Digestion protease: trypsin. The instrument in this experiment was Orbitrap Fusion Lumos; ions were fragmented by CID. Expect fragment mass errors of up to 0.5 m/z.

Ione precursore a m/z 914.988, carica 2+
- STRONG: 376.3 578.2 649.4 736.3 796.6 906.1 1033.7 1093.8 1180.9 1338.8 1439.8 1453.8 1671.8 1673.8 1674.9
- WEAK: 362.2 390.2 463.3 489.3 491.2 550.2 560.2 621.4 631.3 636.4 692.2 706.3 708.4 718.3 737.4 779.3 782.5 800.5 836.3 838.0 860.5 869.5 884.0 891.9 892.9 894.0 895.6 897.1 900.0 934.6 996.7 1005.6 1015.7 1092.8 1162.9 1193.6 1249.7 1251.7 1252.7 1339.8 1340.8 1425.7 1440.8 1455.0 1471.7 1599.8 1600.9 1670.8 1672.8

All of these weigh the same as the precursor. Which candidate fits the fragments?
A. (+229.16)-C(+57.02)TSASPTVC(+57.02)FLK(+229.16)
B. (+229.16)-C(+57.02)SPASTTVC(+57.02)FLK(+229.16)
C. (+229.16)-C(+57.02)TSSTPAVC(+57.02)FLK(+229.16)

Candidate A. Number of matched b and y ions: 21 for A, 13 for B and 16 for C.

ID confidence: 0.99
Explained peaks:
* 1093.8 = y7
* 736.3 = b5
* 1180.9 = y8
* 796.6 = y4
* 649.4 = b4
* 1439.8 = y11
* 1033.7 = b8
* 906.1 = parent-H2O++
* 1453.8 = b11
* 578.2 = b3
* 1338.8 = y10
* 376.3 = y1
* 1251.7 = y9
* 636.4 = y3
* 1340.8 = b10
* 390.2 = b1
* 489.3 = y2
* 895.6 = y5
* 1193.6 = b9
* 708.4 = a5
* 491.2 = b2
* 934.6 = b7
* 621.4 = a4
* 718.3 = b5-H2O
* 1015.7 = b8-H2O
* 362.2 = a1
* 631.3 = b4-H2O
* 996.7 = y6
* 1005.6 = a8
* 737.4 = b5 iso1
* 560.2 = b3-H2O
* 463.3 = a2
* 1440.8 = y11 iso1
* 550.2 = a3
* 1339.8 = y10 iso1
* 779.3 = y4-NH3
* 1252.7 = y9 iso1
* 1162.9 = y8-H2O
* 1425.7 = a11